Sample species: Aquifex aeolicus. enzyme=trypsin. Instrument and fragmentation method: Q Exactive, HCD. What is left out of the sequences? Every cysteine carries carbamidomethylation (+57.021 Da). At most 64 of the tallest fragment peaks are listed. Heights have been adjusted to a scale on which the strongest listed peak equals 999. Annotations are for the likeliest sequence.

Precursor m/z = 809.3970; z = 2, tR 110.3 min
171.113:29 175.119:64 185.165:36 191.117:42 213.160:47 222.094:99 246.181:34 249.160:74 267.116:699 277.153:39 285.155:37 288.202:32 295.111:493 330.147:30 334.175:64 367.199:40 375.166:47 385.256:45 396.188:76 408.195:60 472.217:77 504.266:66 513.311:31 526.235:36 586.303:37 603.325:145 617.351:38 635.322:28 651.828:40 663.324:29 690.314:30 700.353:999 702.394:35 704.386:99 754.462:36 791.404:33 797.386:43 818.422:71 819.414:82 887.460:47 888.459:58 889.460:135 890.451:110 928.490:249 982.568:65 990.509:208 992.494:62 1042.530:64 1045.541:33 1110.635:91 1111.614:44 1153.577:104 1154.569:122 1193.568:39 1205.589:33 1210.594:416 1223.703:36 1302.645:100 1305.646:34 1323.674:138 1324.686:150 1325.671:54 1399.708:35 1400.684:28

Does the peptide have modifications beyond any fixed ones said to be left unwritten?
No, nothing to report.

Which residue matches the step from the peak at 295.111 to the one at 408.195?
A difference of 113.084 is observed; it matches leucine or isoleucine (L/I), residue mass 113.084.

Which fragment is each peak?
171.113 (int. IG), 246.181 (y2), 249.160 (int. YI-CO), 267.116 (a2), 277.153 (int. YI), 295.111 (b2), 334.175 (int. YIG), 408.195 (b3), 504.266 (y4), 617.351 (y5), 704.386 (y6), 818.422 (y7), 889.460 (y8), 990.509 (y9), 1153.577 (y10), 1193.568 (y11-NH3), 1210.594 (y11), 1323.674 (y12), 1324.686 (y12 isotope)

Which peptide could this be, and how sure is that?
MYIGYTANSLEEVK (firm)

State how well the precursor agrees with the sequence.
The calculated m/z comes out at 809.3951, for an error of +2.4 ppm.

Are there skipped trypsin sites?
There are none.